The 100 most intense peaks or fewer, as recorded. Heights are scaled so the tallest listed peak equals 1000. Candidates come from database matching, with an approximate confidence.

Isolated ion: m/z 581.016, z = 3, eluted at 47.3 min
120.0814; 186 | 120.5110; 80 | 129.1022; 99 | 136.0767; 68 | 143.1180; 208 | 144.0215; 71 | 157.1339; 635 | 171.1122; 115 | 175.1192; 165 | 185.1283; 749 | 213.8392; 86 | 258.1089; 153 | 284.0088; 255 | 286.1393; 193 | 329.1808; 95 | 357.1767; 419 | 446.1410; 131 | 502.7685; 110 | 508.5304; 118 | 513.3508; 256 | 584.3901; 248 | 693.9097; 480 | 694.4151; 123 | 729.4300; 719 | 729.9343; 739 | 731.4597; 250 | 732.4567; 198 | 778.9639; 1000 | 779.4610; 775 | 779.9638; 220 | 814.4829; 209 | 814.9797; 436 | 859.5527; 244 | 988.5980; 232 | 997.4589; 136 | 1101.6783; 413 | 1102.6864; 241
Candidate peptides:
1. LAVADAVIEKFAPIKR | very high, 99%
PTMs: none; Theoretical neutral mass: 1740.0298 Da; Share of listed intensity explained: 84%; Bonds covered: 11 of 15; Source protein: Tryptophan--tRNA ligase, mitochondrial (WARS2, Q9UGM6); Species: Homo sapiens
Fragment ions: 120.0814 (immonium F) | 143.1180 (int AV-CO) | 157.1339 (a2) | 171.1122 (int AV) | 175.1192 (y1) | 185.1283 (b2) | 258.1089 (int ADA) | 286.1393 (int VAD) | 357.1767 (int AVAD) | 513.3508 (y4) | 584.3901 (y5) | 693.9097 (y12^2+) | 694.4151 (y12^2+ iso1) | 729.4300 (y13^2+) | 729.9343 (y13^2+ iso1) | 731.4597 (y6) | 732.4567 (y6 iso1) | 778.9639 (y14^2+) | 779.4610 (y14^2+ iso1) | 779.9638 (y14^2+ iso2) | 814.4829 (y15^2+) | 859.5527 (y7) | 988.5980 (y8) | 1101.6783 (y9) | 1102.6864 (y9 iso1)

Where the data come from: The sample under study is from Homo sapiens. The proteins were cleaved with trypsin. Precursors were fragmented using HCD.